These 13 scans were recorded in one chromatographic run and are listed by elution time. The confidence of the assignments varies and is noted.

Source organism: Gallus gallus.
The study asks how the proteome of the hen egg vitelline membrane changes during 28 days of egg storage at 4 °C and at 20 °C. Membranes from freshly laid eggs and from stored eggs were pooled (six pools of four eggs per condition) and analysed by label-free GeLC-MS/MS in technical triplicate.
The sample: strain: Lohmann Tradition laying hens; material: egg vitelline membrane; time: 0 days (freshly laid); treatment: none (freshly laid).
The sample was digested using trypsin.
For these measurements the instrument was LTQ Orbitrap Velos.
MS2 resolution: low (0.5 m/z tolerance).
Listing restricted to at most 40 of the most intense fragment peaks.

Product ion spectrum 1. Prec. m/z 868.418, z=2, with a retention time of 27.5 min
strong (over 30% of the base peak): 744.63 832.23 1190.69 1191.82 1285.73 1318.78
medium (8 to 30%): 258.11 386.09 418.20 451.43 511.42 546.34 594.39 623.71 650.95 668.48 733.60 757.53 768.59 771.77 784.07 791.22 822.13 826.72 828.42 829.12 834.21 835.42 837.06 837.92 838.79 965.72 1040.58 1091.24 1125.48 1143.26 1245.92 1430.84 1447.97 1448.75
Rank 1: C(cam)KEQPELEVQYQGK
Probability correct: 0.90
Also possible: n/a
Modified residues: carbamidomethylation on C1
Explained intensity: 29%
Cleavages seen: 2 of 13
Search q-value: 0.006
Species: Gallus gallus
Order not shown by the fragments: C1-E3, P5-K14
Peaks accounted for:
| m/z | ion |
|---|---|
| 418.20 | b_3 |
| 546.34 | b_4 |
| 650.95 | y_11-H2O^2 |
| 1190.69 | y_10 |
| 1191.82 | y_10+i |
| 1318.78 | y_11 |
| 1430.84 | y_12-NH3 |

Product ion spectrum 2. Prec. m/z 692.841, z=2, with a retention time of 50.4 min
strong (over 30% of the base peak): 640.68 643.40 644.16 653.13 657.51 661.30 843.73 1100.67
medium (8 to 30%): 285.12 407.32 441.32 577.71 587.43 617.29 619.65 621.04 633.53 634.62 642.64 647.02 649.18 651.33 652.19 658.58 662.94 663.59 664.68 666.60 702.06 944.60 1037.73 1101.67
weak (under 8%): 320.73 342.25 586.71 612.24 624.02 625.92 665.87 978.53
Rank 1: FHGVC(cam)TYILM(ox)K
Probability correct: 0.90
Also possible: n/a
Modified residues: carbamidomethylation on C5 and oxidation on M10
Explained intensity: 19%
Cleavages seen: 5 of 10
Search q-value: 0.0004
Order not shown by the fragments: C5-I8, L9-K11
Peaks accounted for:
| m/z | ion |
|---|---|
| 285.12 | b_2 |
| 342.25 | b_3 |
| 407.32 | y_3 |
| 441.32 | b_4 |
| 619.65 | y_10^2 |
| 944.60 | y_7 |
| 978.53 | b_8 |
| 1100.67 | y_9 |
| 1101.67 | y_9+i |

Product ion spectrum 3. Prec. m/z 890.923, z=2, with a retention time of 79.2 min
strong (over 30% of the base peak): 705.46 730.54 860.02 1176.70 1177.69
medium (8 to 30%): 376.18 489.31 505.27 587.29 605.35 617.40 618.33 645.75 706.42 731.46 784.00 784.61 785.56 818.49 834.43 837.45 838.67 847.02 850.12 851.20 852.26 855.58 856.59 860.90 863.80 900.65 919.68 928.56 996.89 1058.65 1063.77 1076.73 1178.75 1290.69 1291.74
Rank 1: ITFENPC(cam)TLSIENDK
Probability correct: 0.99
Also possible: n/a
Modified residues: carbamidomethylation on C7
Explained intensity: 54%
Cleavages seen: 9 of 14
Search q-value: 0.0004
Species: Gallus gallus
Order not shown by the fragments: I1-T2, F3-E4, P6-C7, N13-K15
Peaks accounted for:
| m/z | ion |
|---|---|
| 376.18 | y_3 |
| 505.27 | y_4 |
| 587.29 | b_5-H2O |
| 605.35 | b_5 |
| 618.33 | y_5 |
| 705.46 | y_6 |
| 706.42 | y_6+i |
| 784.00 | y_13^2 |
| 818.49 | y_7 |
| 834.43 | y_14^2 or a_7 |
| 919.68 | y_8 |
| 1058.65 | b_9-H2O |
| 1076.73 | b_9 |
| 1176.70 | y_10 |
| 1177.69 | y_10+i |
| 1290.69 | y_11 |
| 1291.74 | y_11+i |

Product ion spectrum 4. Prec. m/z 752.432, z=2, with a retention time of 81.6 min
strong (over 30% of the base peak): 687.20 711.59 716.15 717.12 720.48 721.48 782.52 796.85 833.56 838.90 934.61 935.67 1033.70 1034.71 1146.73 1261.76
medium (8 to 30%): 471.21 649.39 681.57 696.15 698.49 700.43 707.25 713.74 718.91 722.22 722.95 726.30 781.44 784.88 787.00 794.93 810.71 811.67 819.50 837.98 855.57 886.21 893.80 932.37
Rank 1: NKDIVTIANAVFAK
Probability correct: 0.99
Also possible: n/a
Modified residues: none
Explained intensity: 43%
Cleavages seen: 7 of 13
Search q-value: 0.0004
Species: Gallus gallus
Order not shown by the fragments: N1-K2, N9-K14
Peaks accounted for:
| m/z | ion |
|---|---|
| 471.21 | b_4 |
| 649.39 | y_6 |
| 720.48 | y_7 |
| 721.48 | y_7+i |
| 833.56 | y_8 |
| 855.57 | b_8 |
| 934.61 | y_9 |
| 935.67 | y_9+i |
| 1033.70 | y_10 |
| 1034.71 | y_10+i |
| 1146.73 | y_11 |
| 1261.76 | y_12 |

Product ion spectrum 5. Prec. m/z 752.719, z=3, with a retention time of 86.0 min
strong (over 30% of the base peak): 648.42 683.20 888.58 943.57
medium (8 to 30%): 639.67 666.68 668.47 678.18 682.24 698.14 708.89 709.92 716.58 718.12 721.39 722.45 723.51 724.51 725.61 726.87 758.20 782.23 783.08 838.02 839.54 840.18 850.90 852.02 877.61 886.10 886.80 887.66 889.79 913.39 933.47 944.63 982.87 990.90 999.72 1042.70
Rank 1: NGSPVAAAATTATTVGPEVVAESR
Probability correct: 0.90
Also possible: n/a
Modified residues: none
Explained intensity: 28%
Cleavages seen: 5 of 23
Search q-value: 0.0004
Species: Gallus gallus
Order not shown by the fragments: N1-S3, P4-A8, A9-T10, T11-T14, G16-R24
Peaks accounted for:
| m/z | ion |
|---|---|
| 648.42 | b_15-H2O^2 |
| 668.47 | b_8 |
| 708.89 | y_14^2 |
| 943.57 | y_9 |
| 944.63 | y_9+i |
| 999.72 | y_21^2 |
| 1042.70 | y_10 |

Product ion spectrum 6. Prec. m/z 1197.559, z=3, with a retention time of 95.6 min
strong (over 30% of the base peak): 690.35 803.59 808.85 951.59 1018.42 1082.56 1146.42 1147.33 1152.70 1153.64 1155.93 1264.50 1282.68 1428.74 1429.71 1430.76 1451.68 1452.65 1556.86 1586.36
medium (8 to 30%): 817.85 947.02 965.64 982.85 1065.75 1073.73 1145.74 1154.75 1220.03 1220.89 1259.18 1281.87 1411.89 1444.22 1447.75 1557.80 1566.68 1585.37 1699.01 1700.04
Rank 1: HGLDNYRGYSLGNWVC(cam)AAKFESNFNTQATNR
Probability correct: 0.90
Also possible: n/a
Modified residues: carbamidomethylation on C16
Explained intensity: 55%
Cleavages seen: 11 of 30
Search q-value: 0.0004
Species: Gallus gallus
Order not shown by the fragments: H1-N13, V15-C16, F24-N25, T26-R31
Peaks accounted for:
| m/z | ion |
|---|---|
| 690.35 | y_6 |
| 817.85 | b_14^2 |
| 947.02 | b_16^2 |
| 951.59 | y_8 |
| 982.85 | b_17^2 |
| 1018.42 | b_18^2 |
| 1065.75 | y_9 |
| 1145.74 | b_10-H2O |
| 1152.70 | y_10 |
| 1153.64 | y_10+i |
| 1155.93 | b_20^2 |
| 1220.03 | b_21^2 |
| 1281.87 | y_11 |
| 1428.74 | y_12 |
| 1429.71 | b_13-H2O |
| 1430.76 | b_13-H2O+i |
| 1447.75 | b_13 |
| 1556.86 | y_13 |
| 1557.80 | y_13+i |
| 1699.01 | y_15 or y_29^2 |

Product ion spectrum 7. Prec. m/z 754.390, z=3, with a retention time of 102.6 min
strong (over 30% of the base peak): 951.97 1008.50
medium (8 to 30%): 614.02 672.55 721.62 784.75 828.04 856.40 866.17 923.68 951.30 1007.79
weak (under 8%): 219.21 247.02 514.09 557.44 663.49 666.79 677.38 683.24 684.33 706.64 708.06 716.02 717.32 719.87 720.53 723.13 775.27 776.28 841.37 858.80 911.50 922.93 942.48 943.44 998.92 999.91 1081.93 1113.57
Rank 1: VFLGNYELVLSDGHSDVIQR
Probability correct: 0.99
Also possible: n/a
Modified residues: none
Explained intensity: 72%
Cleavages seen: 13 of 19
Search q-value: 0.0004
Species: Gallus gallus
Order not shown by the fragments: S11-D12, G13-H14, S15-V17, I18-R20
Peaks accounted for:
| m/z | ion |
|---|---|
| 219.21 | a_2 |
| 247.02 | b_2 |
| 557.44 | y_10^2 |
| 614.02 | y_11^2 |
| 663.49 | y_12^2 |
| 672.55 | y_18^3 |
| 677.38 | b_6-NH3 |
| 717.32 | y_6 |
| 719.87 | y_13^2 |
| 721.62 | y_19^3 |
| 784.75 | y_14^2 |
| 866.17 | y_15^2 |
| 911.50 | y_8 |
| 922.93 | y_16^2 |
| 923.68 | b_17^2 |
| 942.48 | y_17-H2O^2 |
| 951.97 | y_17^2 |
| 1008.50 | y_18^2 |
| 1113.57 | y_10 |

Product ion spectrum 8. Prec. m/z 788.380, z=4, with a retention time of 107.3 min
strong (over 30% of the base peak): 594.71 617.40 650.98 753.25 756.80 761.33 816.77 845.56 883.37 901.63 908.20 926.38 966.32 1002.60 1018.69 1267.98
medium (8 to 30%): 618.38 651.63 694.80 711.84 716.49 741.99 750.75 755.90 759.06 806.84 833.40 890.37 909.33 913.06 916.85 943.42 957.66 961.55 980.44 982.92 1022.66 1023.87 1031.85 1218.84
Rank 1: ISQAVHGAFM(ox)ELSEDGIEMAGSTGVIEDIK
Probability correct: 0.75
Also possible: ISQAVHGAFMELSEDGIEM(ox)AGSTGVIEDIK (0.15)
Positional isomers that this scan does not fully resolve.
Peaks accounted for for the first candidate:
| m/z | ion |
|---|---|
| 594.71 | b_11^2 |
| 617.40 | y_5 |
| 650.98 | b_12^2 |
| 716.49 | y_6 |
| 759.06 | b_14^2 |
| 816.77 | b_15^2 |
| 901.63 | b_17^2 |
| 926.38 | y_18^2 |
| 961.55 | y_9 |
| 966.32 | b_18^2 |
| 982.92 | y_19^2 |
| 1018.69 | y_10 |
| 1022.66 | b_19-H2O^2 |
| 1031.85 | b_19^2 |
| 1267.98 | b_25^2 |

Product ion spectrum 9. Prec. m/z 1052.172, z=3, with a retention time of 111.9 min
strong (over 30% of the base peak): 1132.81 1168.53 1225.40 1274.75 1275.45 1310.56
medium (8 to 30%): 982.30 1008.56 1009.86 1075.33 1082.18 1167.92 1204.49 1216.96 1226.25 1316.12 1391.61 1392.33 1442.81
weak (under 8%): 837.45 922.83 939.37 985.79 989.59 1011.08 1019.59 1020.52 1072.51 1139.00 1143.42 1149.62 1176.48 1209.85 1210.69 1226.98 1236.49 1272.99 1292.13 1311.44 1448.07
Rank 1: IGTTYAVNADSVFELLSYNMKGSGEASSSR
Probability correct: 0.90
Also possible: n/a
Modified residues: none
Explained intensity: 59%
Cleavages seen: 10 of 29
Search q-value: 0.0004
Species: Gallus gallus
Order not shown by the fragments: I1-T4, S11-V12, F13-Y18, N19-K21, G22-R30
Peaks accounted for:
| m/z | ion |
|---|---|
| 837.45 | y_9 |
| 982.30 | y_18^2 |
| 1075.33 | y_20^2 |
| 1132.81 | y_21^2 |
| 1168.53 | y_22^2 |
| 1210.69 | y_12 |
| 1225.40 | y_23^2 |
| 1274.75 | y_24^2 |
| 1310.56 | y_25^2 |
| 1316.12 | b_25-NH3^2 or b_25-H2O^2 |
| 1391.61 | y_26^2 |

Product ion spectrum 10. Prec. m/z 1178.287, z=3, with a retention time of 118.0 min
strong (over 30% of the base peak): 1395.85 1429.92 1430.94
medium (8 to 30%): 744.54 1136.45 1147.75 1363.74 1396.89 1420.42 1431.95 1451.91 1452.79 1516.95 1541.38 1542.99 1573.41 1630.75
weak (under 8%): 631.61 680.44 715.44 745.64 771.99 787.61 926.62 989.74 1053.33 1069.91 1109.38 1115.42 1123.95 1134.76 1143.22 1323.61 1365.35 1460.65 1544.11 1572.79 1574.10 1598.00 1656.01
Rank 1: M(ox)KILELPFASGDLSM(ox)LVLLPDEVSDLERIEK
Probability correct: 0.90
Also possible: n/a
Modified residues: oxidation on M1 and oxidation on M15
Explained intensity: 31%
Cleavages seen: 7 of 30
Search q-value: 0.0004
Order not shown by the fragments: M1-E5, P7-V17, P20-V23, S24-D25, L26-K31
Peaks accounted for:
| m/z | ion |
|---|---|
| 631.61 | b_5 |
| 715.44 | y_12^2 |
| 744.54 | b_6 |
| 745.64 | b_6+i |
| 787.61 | y_6 |
| 989.74 | y_8 |
| 1429.92 | y_12 |
| 1430.94 | y_12+i |
| 1451.91 | y_26^2 |
| 1542.99 | y_13 |
| 1544.11 | y_13+i |
| 1656.01 | y_14 |

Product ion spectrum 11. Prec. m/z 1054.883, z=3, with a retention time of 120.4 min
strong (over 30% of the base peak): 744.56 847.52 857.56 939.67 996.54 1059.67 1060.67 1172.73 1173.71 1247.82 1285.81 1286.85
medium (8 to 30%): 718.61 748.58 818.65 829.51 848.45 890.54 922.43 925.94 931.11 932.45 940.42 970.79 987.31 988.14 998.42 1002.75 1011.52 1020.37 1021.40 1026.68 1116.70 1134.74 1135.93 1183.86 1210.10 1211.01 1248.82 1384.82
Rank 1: M(ox)KILELPFASGDLSM(ox)LVLLPDEVSDLER
Probability correct: 0.90
Also possible: n/a
Modified residues: oxidation on M1 and oxidation on M15
Explained intensity: 48%
Cleavages seen: 6 of 27
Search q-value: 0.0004
Order not shown by the fragments: M1-L6, P7-L16, L19-D21, V23-R28
Peaks accounted for:
| m/z | ion |
|---|---|
| 718.61 | y_6 |
| 744.56 | b_6 |
| 829.51 | y_7-H2O |
| 847.52 | y_7 |
| 848.45 | y_7+i |
| 939.67 | b_17^2 |
| 987.31 | b_18-H2O^2 |
| 1059.67 | b_9 or y_9 |
| 1172.73 | y_10 |
| 1173.71 | y_10+i |
| 1210.10 | y_22^2 |
| 1285.81 | y_11 |
| 1286.85 | y_11+i |
| 1384.82 | y_12 |

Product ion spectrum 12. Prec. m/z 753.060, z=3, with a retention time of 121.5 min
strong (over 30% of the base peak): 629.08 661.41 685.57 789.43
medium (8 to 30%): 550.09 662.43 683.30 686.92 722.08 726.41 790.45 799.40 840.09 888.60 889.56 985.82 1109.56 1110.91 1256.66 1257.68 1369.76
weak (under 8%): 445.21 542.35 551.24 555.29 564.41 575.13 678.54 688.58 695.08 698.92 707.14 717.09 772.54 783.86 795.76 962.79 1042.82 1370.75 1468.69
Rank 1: ITGTVNNDFFFLVQPFEIR
Probability correct: 0.90
Also possible: n/a
Modified residues: none
Explained intensity: 79%
Cleavages seen: 8 of 18
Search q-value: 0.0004
Species: Gallus gallus
Order not shown by the fragments: I1-D8, F16-E17, I18-R19
Peaks accounted for:
| m/z | ion |
|---|---|
| 555.29 | b_10^2 |
| 564.41 | y_4 |
| 575.13 | y_9^2 |
| 629.08 | b_11^2 |
| 661.41 | y_5 |
| 662.43 | y_5+i |
| 683.30 | b_7-NH3 |
| 685.57 | b_12^2 |
| 722.08 | y_11^2 |
| 772.54 | y_6-NH3 |
| 789.43 | y_6 |
| 790.45 | y_6+i |
| 799.40 | b_14^2 |
| 888.60 | y_7 |
| 889.56 | y_7+i |
| 985.82 | b_17^2 |
| 1109.56 | b_10 |
| 1256.66 | b_11 |
| 1257.68 | b_11+i |
| 1369.76 | b_12 |
| 1370.75 | b_12+i |
| 1468.69 | b_13 |

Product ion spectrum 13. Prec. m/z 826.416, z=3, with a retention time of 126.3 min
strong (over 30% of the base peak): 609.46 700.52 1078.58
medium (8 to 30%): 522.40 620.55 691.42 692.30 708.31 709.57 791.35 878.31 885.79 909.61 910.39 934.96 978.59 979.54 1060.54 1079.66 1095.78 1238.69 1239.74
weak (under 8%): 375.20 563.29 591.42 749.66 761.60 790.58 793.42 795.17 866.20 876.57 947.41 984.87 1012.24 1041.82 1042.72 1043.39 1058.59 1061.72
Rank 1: WGTWTSFLVC(cam)PTGYLVSFSLR
Probability correct: 0.99
Also possible: n/a
Modified residues: carbamidomethylation on C10
Explained intensity: 66%
Cleavages seen: 9 of 20
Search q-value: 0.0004
Species: Gallus gallus
Order not shown by the fragments: W1-L8, P11-T12, G13-L15, L20-R21
Peaks accounted for:
| m/z | ion |
|---|---|
| 375.20 | y_3 |
| 522.40 | y_4 |
| 591.42 | y_5-H2O |
| 609.46 | y_5 |
| 620.55 | y_11^2 |
| 700.52 | y_12^2 |
| 876.57 | b_15-H2O^2 |
| 885.79 | b_15^2 |
| 934.96 | b_16^2 |
| 978.59 | b_17^2 |
| 979.54 | b_8 |
| 1041.82 | y_9 |
| 1060.54 | b_9-H2O |
| 1061.72 | b_9-H2O+i |
| 1078.58 | b_9 |
| 1079.66 | b_9+i |
| 1095.78 | b_19^2 |
| 1238.69 | b_10 |
| 1239.74 | y_11 |